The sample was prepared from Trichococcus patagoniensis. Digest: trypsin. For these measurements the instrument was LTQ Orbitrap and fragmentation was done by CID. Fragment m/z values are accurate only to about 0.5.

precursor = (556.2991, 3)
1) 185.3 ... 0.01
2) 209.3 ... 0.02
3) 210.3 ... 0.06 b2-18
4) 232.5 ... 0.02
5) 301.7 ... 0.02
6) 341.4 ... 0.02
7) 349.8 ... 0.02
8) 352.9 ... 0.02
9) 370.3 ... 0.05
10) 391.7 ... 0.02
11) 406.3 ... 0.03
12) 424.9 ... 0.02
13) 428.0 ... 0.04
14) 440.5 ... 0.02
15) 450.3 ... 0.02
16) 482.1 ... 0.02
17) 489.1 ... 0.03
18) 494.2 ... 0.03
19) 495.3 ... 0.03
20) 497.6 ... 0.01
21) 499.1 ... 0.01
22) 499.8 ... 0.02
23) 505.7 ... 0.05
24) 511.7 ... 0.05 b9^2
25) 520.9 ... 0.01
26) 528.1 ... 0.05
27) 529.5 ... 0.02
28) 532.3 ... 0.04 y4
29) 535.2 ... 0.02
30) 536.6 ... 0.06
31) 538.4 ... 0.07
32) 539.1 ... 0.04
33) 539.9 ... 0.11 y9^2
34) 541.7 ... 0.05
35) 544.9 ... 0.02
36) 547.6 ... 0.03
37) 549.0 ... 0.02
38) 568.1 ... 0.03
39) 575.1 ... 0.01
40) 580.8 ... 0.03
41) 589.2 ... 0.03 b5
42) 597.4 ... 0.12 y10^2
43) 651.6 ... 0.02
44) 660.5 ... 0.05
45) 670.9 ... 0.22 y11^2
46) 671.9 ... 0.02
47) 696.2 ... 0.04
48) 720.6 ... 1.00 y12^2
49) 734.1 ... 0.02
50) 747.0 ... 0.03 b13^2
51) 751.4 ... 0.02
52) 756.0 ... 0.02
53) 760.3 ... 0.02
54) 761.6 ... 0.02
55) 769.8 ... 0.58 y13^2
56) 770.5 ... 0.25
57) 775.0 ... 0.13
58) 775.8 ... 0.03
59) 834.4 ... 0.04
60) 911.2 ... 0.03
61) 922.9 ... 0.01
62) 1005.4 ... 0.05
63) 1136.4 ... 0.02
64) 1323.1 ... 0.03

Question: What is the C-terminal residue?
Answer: Arginine (R)

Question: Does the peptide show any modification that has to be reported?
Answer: Modifications to report: none.

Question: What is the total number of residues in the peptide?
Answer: Residue count: 14.

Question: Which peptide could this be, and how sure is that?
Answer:
1) KVVFDRGGYLYHGR: 0.99

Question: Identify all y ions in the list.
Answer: y4, y9, y10, y11, y12 and y13.

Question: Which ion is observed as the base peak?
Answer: Peak m/z 720.6 -> y12^2: the last 12 residues (VFDRGGYLYHGR), charge 2+.

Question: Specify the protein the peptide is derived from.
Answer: Large ribosomal subunit protein uL18 (rplR, A0A2T5IP88), residues 90 to 103.

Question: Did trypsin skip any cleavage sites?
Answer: The peptide has 2, after K1 and R6.